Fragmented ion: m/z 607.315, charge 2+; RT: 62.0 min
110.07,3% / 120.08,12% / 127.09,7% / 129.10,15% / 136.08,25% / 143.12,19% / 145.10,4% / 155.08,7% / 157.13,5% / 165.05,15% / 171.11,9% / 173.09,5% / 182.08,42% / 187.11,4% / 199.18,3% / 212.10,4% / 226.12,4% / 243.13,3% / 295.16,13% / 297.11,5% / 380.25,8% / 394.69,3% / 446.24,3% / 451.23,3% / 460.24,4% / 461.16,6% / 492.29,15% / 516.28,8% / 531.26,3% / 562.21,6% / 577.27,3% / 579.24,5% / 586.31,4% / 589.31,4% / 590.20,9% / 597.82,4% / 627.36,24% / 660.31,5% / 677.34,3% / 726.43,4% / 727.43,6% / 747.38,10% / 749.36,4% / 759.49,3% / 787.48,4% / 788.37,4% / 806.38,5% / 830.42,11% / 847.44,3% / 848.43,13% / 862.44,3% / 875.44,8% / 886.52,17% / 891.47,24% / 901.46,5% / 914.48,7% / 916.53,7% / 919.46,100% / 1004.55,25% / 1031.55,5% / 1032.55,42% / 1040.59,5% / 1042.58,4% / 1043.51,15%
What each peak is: 182.08: y1+ | 295.16: y2+ | 914.48: y8+ | 1043.51: y9+ | 171.11: b2+ | 747.38: b7+ | 848.43: b8+ | 919.46: b9+ | 460.24: b9++ | 1032.55: b10+ | 830.42: b8-H2O+ | 901.46: b9-H2O+ | 451.23: b9-H2O++ | 143.12: a2+ | 891.47: a9+ | 1004.55: a10+ | 145.10: int AT-CO | 155.08: int AT-H2O | 173.09: int AT | 243.13: int IE | 136.08: imm. Y
Top candidate: GIEGRYATALY, probability 99%
PTMs: none
Elemental formula: C55H84N14O17
Calculated monoisotopic mass: 1212.6139 Da
Share of listed intensity explained: 58%
Cleavages seen: 6 of 10
From protein: ATP synthase peripheral stalk subunit OSCP, mitochondrial (ATP5PO, P48047)
Organism: Homo sapiens
Order not shown by the fragments: G1-I2, G4-A7

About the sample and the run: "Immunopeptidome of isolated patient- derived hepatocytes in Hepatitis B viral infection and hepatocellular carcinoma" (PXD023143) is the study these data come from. Derived from Homo sapiens. Experimental condition: extract: HLA-I bound peptides (immunoprecipitation). No protease was used to prepare these peptides. For these measurements the instrument was Orbitrap Fusion Lumos and fragmentation was done by HCD.